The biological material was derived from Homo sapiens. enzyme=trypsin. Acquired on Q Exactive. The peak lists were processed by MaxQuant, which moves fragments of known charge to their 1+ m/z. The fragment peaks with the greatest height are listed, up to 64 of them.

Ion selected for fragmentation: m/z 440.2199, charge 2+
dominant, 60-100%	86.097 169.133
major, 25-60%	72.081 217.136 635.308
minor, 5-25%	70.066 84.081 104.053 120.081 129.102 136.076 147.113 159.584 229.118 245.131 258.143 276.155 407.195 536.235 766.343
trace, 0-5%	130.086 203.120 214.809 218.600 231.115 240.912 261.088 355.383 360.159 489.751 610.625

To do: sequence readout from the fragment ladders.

The 2+ precursor ion, m/z 440.2199, has neutral mass 878.425 Da.

Starting from water plus a proton (19.018), the y series reads from the C-terminus:
y1 147.113: +128.095 = K
y2 276.155: +129.042 = E
y3 407.195: +131.040 = M
y4 536.235: +129.040 = E
y5 635.308: +99.073 = V
y6 766.343: +131.035 = M
From: last y ion; to: whole peptide (MH+); difference: 113.09 = L/I

Peptide matched to the spectrum: LMVEMEK, computed mass 878.424 Da. These steps cannot tell L from I.

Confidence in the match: high
Assigned peaks:
mz,ion
147.113,y1
276.155,y2
407.195,y3
536.235,y4
635.308,y5
766.343,y6
245.131,b2
129.102,y1-H2O
130.086,y1-NH3
258.143,y2-H2O
217.136,a2
203.120,int(MV-CO)
229.118,int(VE)
231.115,int(MV)
261.088,int(EM)
360.159,int(MVE)
72.081,Imm-V
84.081,Imm-K-NH3
86.097,Imm-L/I
104.053,Imm-M